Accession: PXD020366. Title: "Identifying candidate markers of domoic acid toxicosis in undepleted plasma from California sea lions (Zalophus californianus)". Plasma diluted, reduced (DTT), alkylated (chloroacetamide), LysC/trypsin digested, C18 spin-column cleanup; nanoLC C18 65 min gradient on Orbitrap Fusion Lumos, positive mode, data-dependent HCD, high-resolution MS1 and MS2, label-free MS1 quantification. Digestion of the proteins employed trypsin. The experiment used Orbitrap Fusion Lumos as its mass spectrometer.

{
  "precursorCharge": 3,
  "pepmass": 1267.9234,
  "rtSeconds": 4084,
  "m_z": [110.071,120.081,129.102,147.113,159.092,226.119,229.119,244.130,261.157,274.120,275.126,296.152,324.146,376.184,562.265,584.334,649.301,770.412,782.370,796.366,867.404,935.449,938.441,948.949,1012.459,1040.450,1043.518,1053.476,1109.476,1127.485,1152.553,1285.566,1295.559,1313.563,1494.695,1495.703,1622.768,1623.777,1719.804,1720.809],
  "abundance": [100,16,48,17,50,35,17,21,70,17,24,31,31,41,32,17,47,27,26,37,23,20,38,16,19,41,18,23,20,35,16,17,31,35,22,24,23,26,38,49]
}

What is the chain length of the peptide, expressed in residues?
Residue count: 33.

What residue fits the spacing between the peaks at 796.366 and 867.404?
Observed difference: 71.038. Matching residue: alanine (A). Residue mass: 71.037.

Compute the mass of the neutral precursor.
In daltons, 3800.748, from (m/z − 1.00728) × 3.

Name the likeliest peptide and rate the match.
LDTSQDGWHSWPIVHHWPQGPSTVDAAFSWDNK
Est. probability: 0.99

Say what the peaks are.
110.071 [H immonium]; 261.157 [y2]; 159.092 [W immonium]; 1720.809 [y16 M+1]; 129.102 [y1-H2O]; 649.301 [y5]; 1040.450 [b9]; 376.184 [y3]; 938.441 [y8]; 1719.804 [y16]; 796.366 [y6]; 1313.563 [b11]; 1127.485 [b10]; 226.119 [int(PQ)]; 562.265 [y4]; 324.146 [int(WH)]; 1295.559 [b11-H2O]; 296.152 [int(WH-CO)]; 770.412 [int(PIVHHW)]; 1623.777 [b14 M+1]; 1495.703 [y14 M+1]; 275.126 [int(HH)]; 867.404 [y7]; 1053.476 [y9]; 1622.768 [b14]; 1494.695 [y14]; 244.130 [y2-NH3]; 1109.476 [b10-H2O]; 1012.459 [a9]; 229.119 [b2]; 584.334 [int(PIVHH)]; 147.113 [y1]; 274.120 [int(SW)]; 1285.566 [a11]; 120.081 [F immonium]; 948.949 [b16²⁺]